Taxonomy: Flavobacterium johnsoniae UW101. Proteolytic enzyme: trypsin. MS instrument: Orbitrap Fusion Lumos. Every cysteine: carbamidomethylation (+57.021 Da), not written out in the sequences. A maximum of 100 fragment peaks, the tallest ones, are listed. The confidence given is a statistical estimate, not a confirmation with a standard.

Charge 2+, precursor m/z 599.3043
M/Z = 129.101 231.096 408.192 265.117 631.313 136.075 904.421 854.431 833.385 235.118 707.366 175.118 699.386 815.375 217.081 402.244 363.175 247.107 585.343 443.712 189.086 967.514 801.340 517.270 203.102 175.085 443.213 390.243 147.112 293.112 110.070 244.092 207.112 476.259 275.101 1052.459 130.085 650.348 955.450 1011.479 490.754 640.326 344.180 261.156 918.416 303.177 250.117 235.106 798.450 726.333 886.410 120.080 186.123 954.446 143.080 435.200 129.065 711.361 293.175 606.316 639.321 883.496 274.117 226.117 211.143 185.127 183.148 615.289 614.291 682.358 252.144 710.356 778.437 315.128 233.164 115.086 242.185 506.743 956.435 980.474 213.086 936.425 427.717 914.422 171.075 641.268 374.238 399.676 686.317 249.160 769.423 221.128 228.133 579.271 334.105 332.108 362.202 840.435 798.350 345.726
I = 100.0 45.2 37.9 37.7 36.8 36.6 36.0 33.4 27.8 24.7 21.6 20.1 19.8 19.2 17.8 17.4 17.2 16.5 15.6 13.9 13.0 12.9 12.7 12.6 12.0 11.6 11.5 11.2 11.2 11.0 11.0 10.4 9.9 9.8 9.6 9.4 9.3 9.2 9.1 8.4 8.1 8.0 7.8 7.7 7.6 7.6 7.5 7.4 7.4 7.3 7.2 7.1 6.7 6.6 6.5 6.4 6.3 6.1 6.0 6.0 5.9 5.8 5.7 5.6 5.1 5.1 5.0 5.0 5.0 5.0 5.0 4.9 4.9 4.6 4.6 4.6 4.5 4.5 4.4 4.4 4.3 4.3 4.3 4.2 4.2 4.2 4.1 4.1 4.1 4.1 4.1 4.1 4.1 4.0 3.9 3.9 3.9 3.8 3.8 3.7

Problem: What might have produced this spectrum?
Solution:
#1 TEIFTTDSRK (confidence 0.99)

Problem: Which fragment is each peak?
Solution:
147.112: y1
390.243: y3
606.316: y5
707.366: y6
854.431: y7
427.717: y7^2
967.514: y8
231.096: b2
344.180: b3
129.101: y1-H2O
130.085: y1-NH3
213.086: b2-H2O
203.102: a2
120.080: imm. F

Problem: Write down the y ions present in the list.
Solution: y1, y3, y5, y6, y7 and y8.

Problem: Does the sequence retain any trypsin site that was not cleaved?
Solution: The count is 1, after R9.

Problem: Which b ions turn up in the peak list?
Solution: b2 and b3.

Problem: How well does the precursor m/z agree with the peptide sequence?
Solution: The theoretical m/z is 599.3091, which gives an error of -8.1 ppm.